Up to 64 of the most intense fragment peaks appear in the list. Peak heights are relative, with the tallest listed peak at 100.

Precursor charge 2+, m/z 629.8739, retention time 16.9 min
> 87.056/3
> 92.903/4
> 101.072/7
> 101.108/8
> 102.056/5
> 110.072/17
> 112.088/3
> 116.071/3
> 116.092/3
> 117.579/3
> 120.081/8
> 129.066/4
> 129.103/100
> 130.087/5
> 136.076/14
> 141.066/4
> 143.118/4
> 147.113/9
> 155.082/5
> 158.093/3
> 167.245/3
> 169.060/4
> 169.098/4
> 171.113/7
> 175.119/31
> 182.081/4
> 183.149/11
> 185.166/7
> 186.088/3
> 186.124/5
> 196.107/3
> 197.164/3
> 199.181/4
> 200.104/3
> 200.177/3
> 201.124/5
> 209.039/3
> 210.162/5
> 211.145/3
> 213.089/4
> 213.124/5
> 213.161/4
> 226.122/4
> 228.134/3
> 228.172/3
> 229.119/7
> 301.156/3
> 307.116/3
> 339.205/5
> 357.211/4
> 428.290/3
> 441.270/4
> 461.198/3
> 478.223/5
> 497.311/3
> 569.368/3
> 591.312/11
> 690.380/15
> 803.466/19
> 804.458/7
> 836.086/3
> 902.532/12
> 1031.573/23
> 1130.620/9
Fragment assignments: 175.119 -> y(1), 478.223 -> y(4), 591.312 -> y(5), 690.380 -> y(6), 803.466 -> y(7), 902.532 -> y(8), 1031.573 -> y(9), 228.172 -> b(2), 357.211 -> b(3), 569.368 -> b(5), 158.093 -> y(1)-NH3, 461.198 -> y(4)-NH3, 210.162 -> b(2)-H2O, 211.145 -> b(2)-NH3, 339.205 -> b(3)-H2O, 101.108 -> a(1), 200.177 -> a(2), 441.270 -> internal VEVL, 102.056 -> imm. E, 112.088 -> imm. R-NH3
Proposed peptide: KVEVLVITSDR
Match confidence: 0.99
Alternative assignments: none
Molecular formula: C55H99N15O18 | Calculated monoisotopic mass: 1257.7293 Da | Mass error: +3.2 ppm | Share of listed intensity explained: 34% | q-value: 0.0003 | Source protein: ATP synthase gamma chain (atpG, A0A0K2G6Y5) | Residues: 75-85 | Taxon: Nitrospira moscoviensis

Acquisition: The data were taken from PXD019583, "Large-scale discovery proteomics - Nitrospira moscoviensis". Organism: Nitrospira moscoviensis. Conditions of this sample: strain: M-1; genome: NZ_CP011801.1; material: cells; medium: NOB mineral salts medium with nitrite; setting: membrane bioreactor, steady state; extract: membrane protein fraction (DDM solubilised). The proteins had been digested by trypsin. MS/MS acquired on Q Exactive.